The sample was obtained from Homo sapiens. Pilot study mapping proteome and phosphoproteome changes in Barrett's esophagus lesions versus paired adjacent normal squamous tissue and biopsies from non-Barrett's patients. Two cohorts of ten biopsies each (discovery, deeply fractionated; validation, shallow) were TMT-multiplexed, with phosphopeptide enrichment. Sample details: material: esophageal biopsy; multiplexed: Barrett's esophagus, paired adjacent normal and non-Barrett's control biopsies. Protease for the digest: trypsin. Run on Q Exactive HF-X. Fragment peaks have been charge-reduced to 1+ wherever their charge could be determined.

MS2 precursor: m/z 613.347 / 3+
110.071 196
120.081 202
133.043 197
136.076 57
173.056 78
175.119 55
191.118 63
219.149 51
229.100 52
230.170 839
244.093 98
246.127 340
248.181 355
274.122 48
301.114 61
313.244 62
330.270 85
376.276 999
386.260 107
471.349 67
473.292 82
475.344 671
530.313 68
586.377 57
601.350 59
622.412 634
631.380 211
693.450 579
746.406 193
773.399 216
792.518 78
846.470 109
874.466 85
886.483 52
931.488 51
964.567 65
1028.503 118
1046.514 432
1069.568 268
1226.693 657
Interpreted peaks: y1 +K[TMT6plex] 376.28; y2 +V 475.34; y3 +F 622.41; y4 +A 693.45; y5 +V 792.52; y7 +GD 964.57; b2 +C[Carbamidomethyl]L 274.12; b3 +K[TMT6plex] 631.38; b4 +D 746.41; b6 +GA 874.47; b7 +G 931.49; b8 +D 1046.51; b8-18 1028.50; a1 133.04; a2 246.13; a6 846.47; int. DG 173.06; int. DGA 244.09; int. DGAG 301.11; int. LK[TMT6plex] 471.35; int. K[TMT6plex]D 473.29; int. K[TMT6plex]DG 530.31; int. LK[TMT6plex]D 586.38; int. K[TMT6plex]DGA 601.35; F immonium 120.08; cleaved tag 230.17
Likeliest peptide: C[Carbamidomethyl]LK[TMT6plex]DGAGDVAFVK[TMT6plex]
P(correct): 0.99
Elemental formula: C76[13C]8H138N18[15N]2O23S | Bond coverage: 10 of 12 | Protein: Serotransferrin (TF, P02787) | Neutral mass: 1837.019 Da | Order taken from the database: C1-L2, G5-A6